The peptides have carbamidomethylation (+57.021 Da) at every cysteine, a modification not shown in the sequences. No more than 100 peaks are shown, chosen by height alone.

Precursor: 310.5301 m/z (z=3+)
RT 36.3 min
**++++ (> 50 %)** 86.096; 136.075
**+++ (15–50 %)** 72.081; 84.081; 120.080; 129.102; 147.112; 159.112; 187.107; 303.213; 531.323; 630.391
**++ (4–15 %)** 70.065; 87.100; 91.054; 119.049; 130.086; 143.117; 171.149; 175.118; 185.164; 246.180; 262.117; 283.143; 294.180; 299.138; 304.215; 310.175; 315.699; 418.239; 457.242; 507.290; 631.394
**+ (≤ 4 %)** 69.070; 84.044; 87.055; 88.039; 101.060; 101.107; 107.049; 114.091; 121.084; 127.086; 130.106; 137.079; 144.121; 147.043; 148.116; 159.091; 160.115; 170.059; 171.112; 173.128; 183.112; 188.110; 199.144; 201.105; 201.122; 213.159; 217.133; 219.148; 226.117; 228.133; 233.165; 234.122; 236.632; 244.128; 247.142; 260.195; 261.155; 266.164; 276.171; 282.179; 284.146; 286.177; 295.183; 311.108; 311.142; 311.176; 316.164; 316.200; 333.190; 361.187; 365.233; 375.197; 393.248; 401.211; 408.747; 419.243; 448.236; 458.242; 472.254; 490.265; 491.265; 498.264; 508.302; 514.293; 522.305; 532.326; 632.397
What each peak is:
175.118  y1 +R
303.213  y2 +K
418.239  y3 +D
531.323  y4 +I
266.164  y4 2+
630.391  y5 +V
315.699  y5 2+
365.233  y6 2+ +V
408.747  y7 2+ +S
201.122  b2 +LS
401.211  y3-NH3
514.293  y4-NH3
183.112  b2-H2O
282.179  b3-H2O
173.128  a2
286.177  int SVV
72.081  imm V
84.081  imm K-NH3
86.096  imm L/I
88.039  imm D
101.107  imm K
87.100  imm L/I iso1
304.215  y2 iso1
316.200  y5 2+ iso1
419.243  y3 iso1
532.326  y4 iso1
631.394  y5 iso1
632.397  y5 iso2
Proposed sequence: LSVVIDKR
Confidence: confident
Not ruled out: none found
Modified residues: none
Molecular formula: C41H76N12O12
Theoretical neutral mass: 928.5706 Da
Precursor error: -2.2 ppm
Matched intensity: 43%
Bond coverage: 7 of 7
Source protein: PLXNA (MEDL_1020, A0A8S3PQ76)
Residues: 193-200

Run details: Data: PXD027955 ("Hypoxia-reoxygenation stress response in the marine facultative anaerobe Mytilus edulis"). organism=Mytilus edulis. The sample: material: digestive gland mitochondria; extract: phosphoprotein enrichment; treatment: hypoxia-reoxygenation (10 min anoxia, 15 min reoxygenation). Digested with trypsin. Which instrument? Q Exactive.